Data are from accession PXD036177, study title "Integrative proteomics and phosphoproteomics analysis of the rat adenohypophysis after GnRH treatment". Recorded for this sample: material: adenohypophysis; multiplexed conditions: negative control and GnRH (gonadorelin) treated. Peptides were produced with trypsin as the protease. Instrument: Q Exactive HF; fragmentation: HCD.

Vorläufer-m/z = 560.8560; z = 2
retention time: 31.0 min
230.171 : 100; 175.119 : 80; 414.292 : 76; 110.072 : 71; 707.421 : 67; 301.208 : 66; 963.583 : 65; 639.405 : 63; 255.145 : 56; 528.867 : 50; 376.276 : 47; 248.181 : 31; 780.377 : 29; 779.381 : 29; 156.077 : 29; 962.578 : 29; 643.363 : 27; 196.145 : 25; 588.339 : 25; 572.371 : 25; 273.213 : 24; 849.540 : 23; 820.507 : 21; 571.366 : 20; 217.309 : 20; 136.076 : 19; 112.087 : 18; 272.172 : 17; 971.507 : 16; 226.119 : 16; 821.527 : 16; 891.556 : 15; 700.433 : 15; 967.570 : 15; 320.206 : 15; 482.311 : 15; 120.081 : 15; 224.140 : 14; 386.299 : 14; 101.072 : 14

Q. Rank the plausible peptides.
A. (tmt)-ALPQPLPR
Reliability: 0.99

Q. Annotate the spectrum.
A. 101.072 [immonium Q], 112.087 [immonium R-NH3], 175.119 [y(1)], 230.171 [tag ion], 255.145 [y(2)-NH3], 272.172 [y(2)], 273.213 [a(1)], 301.208 [b(1)], 386.299 [a(2)], 414.292 [b(2)], 482.311 [y(4)], 639.405 [b(4)], 707.421 [y(6)], 820.507 [y(7)], 849.540 [b(6)]

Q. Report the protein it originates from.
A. RCG60860 (Ado, A6JKV8), residues 61 to 68.

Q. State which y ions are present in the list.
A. y1, y2, y4, y6 and y7.